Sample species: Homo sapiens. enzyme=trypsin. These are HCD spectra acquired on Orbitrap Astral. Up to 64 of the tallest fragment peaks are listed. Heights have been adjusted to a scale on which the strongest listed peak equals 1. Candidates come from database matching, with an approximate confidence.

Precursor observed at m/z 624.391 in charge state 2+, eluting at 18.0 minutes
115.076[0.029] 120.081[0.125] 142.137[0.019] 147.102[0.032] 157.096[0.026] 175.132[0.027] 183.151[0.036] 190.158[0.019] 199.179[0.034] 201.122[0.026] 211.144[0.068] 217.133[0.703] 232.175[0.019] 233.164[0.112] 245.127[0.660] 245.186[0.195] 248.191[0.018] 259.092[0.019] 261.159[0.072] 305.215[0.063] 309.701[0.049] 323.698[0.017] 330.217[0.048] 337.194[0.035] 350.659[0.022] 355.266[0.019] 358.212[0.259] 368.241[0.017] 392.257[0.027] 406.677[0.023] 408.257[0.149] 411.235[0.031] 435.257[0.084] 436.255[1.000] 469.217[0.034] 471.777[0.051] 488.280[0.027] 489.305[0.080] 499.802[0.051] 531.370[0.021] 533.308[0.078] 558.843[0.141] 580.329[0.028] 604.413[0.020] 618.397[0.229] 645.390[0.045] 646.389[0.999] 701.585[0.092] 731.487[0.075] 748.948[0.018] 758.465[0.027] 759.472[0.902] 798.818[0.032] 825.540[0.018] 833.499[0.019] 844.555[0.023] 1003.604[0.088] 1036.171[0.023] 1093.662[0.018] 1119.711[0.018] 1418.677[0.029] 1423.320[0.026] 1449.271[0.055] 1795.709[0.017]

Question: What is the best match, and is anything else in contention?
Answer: (tmtpro)-MPIIPFLL (prob. 0.99)

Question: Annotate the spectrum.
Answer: 120.081 -> immonium F, 183.151 -> PI-CO internal, 211.144 -> PI internal, 217.133 -> PF-CO internal, 233.164 -> FL-CO internal, 245.127 -> PF internal, 245.186 -> y2, 261.159 -> FL internal, 305.215 -> tag ion, 358.212 -> IPF internal, 392.257 -> y3, 408.257 -> a1, 436.255 -> b1, 489.305 -> y4, 533.308 -> b2, 618.397 -> a3, 646.389 -> b3, 759.472 -> b4, 1003.604 -> b6

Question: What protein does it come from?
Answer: Very-long-chain enoyl-CoA reductase (TECR, Q9NZ01), residues 301 to 308.

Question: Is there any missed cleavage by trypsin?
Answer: None present.

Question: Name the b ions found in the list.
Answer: b1, b2, b3, b4 and b6.